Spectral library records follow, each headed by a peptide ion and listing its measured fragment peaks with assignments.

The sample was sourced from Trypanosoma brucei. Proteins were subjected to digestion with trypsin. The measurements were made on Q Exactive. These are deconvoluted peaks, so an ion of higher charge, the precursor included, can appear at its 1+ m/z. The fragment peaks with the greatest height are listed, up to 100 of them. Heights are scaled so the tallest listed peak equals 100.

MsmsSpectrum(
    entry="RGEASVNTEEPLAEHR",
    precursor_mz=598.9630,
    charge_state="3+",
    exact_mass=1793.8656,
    ions=[(101.072, 9), (102.056, 25, "Imm-E"), (110.072, 7, "Imm-H"), (112.087, 3, "Imm-R-NH3"), (115.087, 5), (116.071, 33), (120.081, 5), (129.066, 12), (129.103, 31), (130.086, 9), (136.076, 20), (141.067, 6), (143.082, 29), (147.113, 11), (155.082, 9), (158.093, 3, "y1-NH3"), (159.077, 9), (161.092, 34), (169.061, 14), (171.077, 11), (175.119, 30, "y1"), (183.077, 2), (183.150, 8), (185.093, 5), (186.087, 13), (187.072, 9), (189.087, 25), (198.088, 5), (200.103, 15), (201.087, 3), (201.125, 5), (212.104, 2), (215.104, 2), (217.081, 2), (218.151, 2), (226.120, 5), (228.098, 30), (230.115, 6), (231.098, 2), (244.167, 2), (245.077, 10), (246.109, 10), (258.109, 10, "internal-GEA"), (258.147, 7, "internal-ASV"), (272.174, 6), (283.144, 5), (301.117, 8), (311.137, 3), (312.178, 11, "y2"), (316.113, 12), (317.147, 4), (370.175, 2), (385.257, 2), (387.154, 5), (388.198, 2), (408.206, 6, "b8^2+"), (432.258, 18), (441.218, 2, "y3"), (450.217, 2), (486.091, 2), (501.242, 9, "b5"), (512.259, 19, "y4"), (513.810, 3), (547.287, 8), (549.277, 2), (564.298, 10), (564.636, 14), (572.322, 5), (601.298, 8), (614.327, 3), (625.344, 9, "y5"), (660.372, 10), (714.353, 22, "b7"), (722.396, 100, "y6"), (775.394, 11), (782.337, 9), (797.391, 4, "b8-H2O"), (797.399, 8), (803.380, 7), (815.405, 5, "b8"), (833.426, 5, "y7-H2O"), (851.446, 11, "y7"), (853.403, 6), (883.397, 3), (944.448, 21, "b9"), (961.461, 16), (980.487, 5, "y8"), (1010.446, 13), (1018.481, 87), (1045.493, 5, "a10"), (1073.492, 12, "b10"), (1089.520, 61), (1218.552, 2), (1218.570, 15), (1333.587, 50), (1404.627, 43), (1475.660, 43), (1546.713, 11), (1603.718, 42, "b15-NH3"), (1791.984, 94)]
)
Reliability: high

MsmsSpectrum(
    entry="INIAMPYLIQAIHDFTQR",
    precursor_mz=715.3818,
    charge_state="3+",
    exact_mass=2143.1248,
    ions=[(104.054, 4, "Imm-M"), (120.081, 3, "Imm-F"), (127.087, 2), (136.076, 6, "Imm-Y"), (141.102, 2), (155.118, 2), (157.134, 2, "internal-IA-CO"), (175.090, 3, "internal-AM-CO"), (175.120, 5, "y1"), (183.113, 9), (185.129, 6, "internal-IA"), (199.180, 2), (200.140, 15, "a2"), (203.085, 3, "internal-AM"), (211.108, 12, "b2-NH3"), (228.135, 81, "b2"), (233.129, 15, "internal-PY-CO"), (242.150, 2, "internal-IQ"), (249.159, 1), (261.124, 29, "internal-PY"), (271.148, 2), (277.152, 3), (282.145, 2), (296.198, 4), (299.172, 17, "internal-NIA"), (303.178, 2, "y2"), (313.188, 2, "internal-IQA"), (316.169, 2, "internal-IAM"), (322.212, 3), (324.193, 2, "b3-NH3"), (341.219, 20, "b3"), (367.235, 6), (374.208, 35, "internal-PYL"), (379.233, 2), (392.164, 5, "internal-MPY"), (395.231, 5, "b4-NH3"), (404.228, 3, "y3"), (412.257, 9, "b4"), (426.273, 1, "internal-LIQA"), (430.213, 6, "internal-NIAM"), (445.244, 2), (450.272, 2), (459.295, 6), (487.294, 6, "internal-PYLI"), (505.248, 4, "internal-MPYL"), (544.258, 2), (551.296, 18, "y4"), (558.335, 1), (576.285, 4), (614.826, 5, "y10^2+"), (615.342, 6), (618.332, 1), (666.322, 14, "y5"), (685.230, 1), (686.388, 7, "internal-PYLIQA"), (689.369, 2), (792.918, 2, "y13-NH3^2+"), (793.414, 2, "y13-NH3^2+ 13C"), (799.467, 2), (802.925, 2), (803.380, 38, "y6"), (916.456, 1), (916.465, 23, "y7"), (987.502, 33, "y8"), (1051.559, 1), (1098.536, 16, "y9-NH3"), (1115.561, 43, "y9"), (1228.647, 30, "y10"), (1341.726, 23, "y11"), (1504.765, 2), (1504.790, 9, "y12"), (1601.846, 100, "y13"), (1603.817, 2), (1732.884, 21, "y14"), (1803.920, 14, "y15"), (1917.008, 2, "y16")]
)
Reliability: high

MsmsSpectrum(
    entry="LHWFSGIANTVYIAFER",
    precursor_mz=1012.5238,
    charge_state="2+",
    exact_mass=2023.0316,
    ions=[(101.072, 2), (110.072, 18, "Imm-H"), (120.081, 6, "Imm-F"), (129.103, 3), (130.065, 2), (136.076, 7, "Imm-Y"), (147.113, 1), (159.092, 7, "Imm-W"), (166.061, 19), (173.129, 2, "internal-TV-CO"), (175.119, 14, "y1"), (178.134, 5), (199.071, 1), (201.124, 4, "internal-TV"), (223.156, 12, "a2"), (229.119, 2), (233.140, 1, "b2-H2O"), (234.124, 21), (251.151, 100, "b2"), (296.151, 5, "internal-HW-CO"), (304.163, 2, "y2"), (306.160, 3), (324.146, 11, "internal-HW"), (427.185, 2), (437.231, 61, "b3"), (451.232, 3, "y3"), (499.207, 5), (517.272, 3), (522.270, 8, "y4"), (556.305, 3, "a4"), (584.304, 5, "b4"), (618.322, 1, "y5-NH3"), (635.351, 3, "y5"), (653.310, 1, "b5-H2O"), (671.334, 2, "b5"), (687.375, 4), (710.337, 2, "b6-H2O"), (728.358, 7, "b6"), (758.409, 3), (759.818, 1), (760.395, 2), (781.387, 1, "y6-NH3"), (798.419, 8, "y6"), (799.398, 4), (813.444, 2, "a7"), (831.426, 4), (841.434, 6, "b7"), (887.456, 2, "y15^2+"), (897.477, 4, "y7"), (903.732, 2), (912.468, 4, "b8"), (947.473, 2, "y16-NH3^2+"), (955.984, 4, "y16^2+"), (986.507, 1), (998.534, 7, "y8"), (999.522, 2), (1031.544, 2), (1102.576, 1), (1109.568, 1, "b10-H2O"), (1112.575, 8, "y9"), (1166.585, 1, "y10-NH3"), (1183.612, 34, "y10"), (1229.632, 2), (1296.688, 5, "y11"), (1353.719, 23, "y12"), (1440.745, 39, "y13"), (1587.818, 40, "y14"), (1589.801, 3), (1773.899, 38, "y15"), (1775.851, 3)]
)
Reliability: high

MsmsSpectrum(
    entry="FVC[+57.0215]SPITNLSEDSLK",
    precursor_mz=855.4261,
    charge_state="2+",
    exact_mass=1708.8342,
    ions=[(101.071, 9), (110.072, 3), (115.087, 1), (120.081, 56, "Imm-F"), (129.066, 1), (129.103, 14, "y1-H2O"), (130.065, 4), (130.086, 5, "y1-NH3"), (133.043, 25, "Imm-C(cam)"), (136.076, 14), (147.113, 9, "y1"), (155.081, 1), (157.061, 8), (159.092, 2), (171.075, 1), (171.113, 2), (173.128, 2, "internal-LS-CO"), (175.054, 1), (175.119, 14), (183.150, 13, "internal-PI-CO"), (185.093, 1, "internal-SP"), (185.165, 3), (188.074, 2), (197.129, 2, "internal-IT-H2O"), (199.071, 2), (199.180, 7), (200.140, 1, "internal-NL-CO"), (201.123, 2, "internal-LS"), (211.144, 5, "internal-PI"), (212.102, 3), (213.086, 1), (213.160, 1), (215.140, 4, "internal-IT"), (219.149, 46, "a2"), (220.075, 6, "internal-C[+57.0215]S-CO"), (220.150, 2, "a2 13C"), (227.176, 2), (228.134, 2, "internal-NL"), (233.096, 3), (240.097, 3), (240.135, 2), (243.133, 2), (244.166, 2), (247.144, 31, "b2"), (248.070, 9, "internal-C[+57.0215]S"), (292.130, 2), (310.160, 7), (312.192, 2, "internal-PIT"), (316.165, 5), (319.908, 1), (325.582, 1), (329.184, 3, "internal-ITN"), (332.109, 1, "internal-SED"), (345.123, 2, "internal-C[+57.0215]SP"), (347.137, 1, "internal-VC[+57.0215]S"), (347.230, 5, "y3"), (351.167, 1), (403.197, 5), (407.176, 14, "b3"), (426.239, 1), (449.186, 2), (458.206, 3, "internal-C[+57.0215]SPI"), (462.255, 1, "y4"), (514.202, 1), (548.353, 5), (591.301, 2, "y5"), (592.278, 1), (600.316, 3, "y11-NH3^2+"), (610.285, 1), (678.331, 17, "y6"), (697.336, 3), (699.348, 2), (700.355, 2), (709.287, 1), (715.830, 1), (758.414, 1), (791.411, 14, "y7"), (870.419, 2), (876.453, 2), (905.459, 15, "y8"), (935.986, 1), (957.444, 2), (958.449, 4), (1006.506, 38, "y9"), (1045.463, 5), (1119.581, 7, "y10"), (1121.572, 2), (1132.496, 10), (1199.618, 2, "y11-NH3"), (1216.645, 100, "y11"), (1218.633, 2), (1234.672, 6), (1255.590, 2), (1266.700, 2), (1279.548, 2), (1303.674, 28, "y12"), (1319.615, 2), (1460.852, 21), (1463.720, 10, "y13"), (1464.695, 6)]
)
Reliability: high

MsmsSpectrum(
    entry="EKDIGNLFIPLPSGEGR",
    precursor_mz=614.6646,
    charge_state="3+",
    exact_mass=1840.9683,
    ions=[(101.071, 5), (102.055, 14, "a1"), (110.072, 8), (115.051, 3), (115.087, 2), (120.081, 71, "Imm-F"), (129.103, 24), (130.065, 11), (130.087, 14), (132.080, 3), (136.076, 58), (143.118, 6), (147.113, 16), (155.080, 2), (157.098, 2), (157.134, 70), (158.092, 2, "y1-NH3"), (159.092, 34), (169.133, 4), (171.113, 11), (173.128, 5), (175.119, 20, "y1"), (183.113, 2), (183.150, 25), (185.129, 23), (185.165, 49), (187.087, 10, "b3^2+"), (187.108, 11), (197.128, 4), (201.123, 6), (211.145, 15), (213.160, 13), (214.118, 6), (215.138, 5), (216.098, 3), (229.118, 7), (232.141, 3, "y2"), (233.165, 3), (240.135, 5, "b2-H2O"), (243.133, 4), (244.129, 2), (246.124, 16), (248.160, 3), (258.145, 6, "b2"), (274.121, 19), (283.143, 9), (300.158, 3), (301.648, 18, "y6^2+"), (344.148, 2), (347.230, 5), (358.158, 3), (399.212, 10), (407.218, 2), (429.200, 2), (460.315, 3), (500.284, 2), (505.238, 3, "y5"), (551.252, 2), (556.307, 2), (573.395, 4), (585.263, 3, "y6-NH3"), (598.425, 2), (602.290, 76, "y6"), (618.554, 2), (619.294, 31), (641.370, 3), (657.305, 3), (669.384, 3, "b12^2+"), (688.421, 9), (697.249, 7), (715.382, 3, "y7"), (736.371, 2), (743.407, 3), (752.391, 2, "b7-H2O"), (753.405, 5), (770.404, 10, "b7"), (772.448, 3), (780.902, 2), (790.401, 2), (793.390, 3), (801.503, 5), (805.378, 26), (812.426, 100, "y8"), (835.461, 4), (862.446, 2), (899.462, 2, "b8-H2O"), (900.450, 2, "b8-NH3"), (901.502, 2), (914.553, 11), (916.536, 14), (917.474, 13, "b8"), (934.529, 6), (942.458, 2), (962.449, 4), (1027.573, 3), (1045.575, 40), (1076.484, 10), (1191.518, 5), (1262.542, 2), (1354.576, 10)]
)
Reliability: high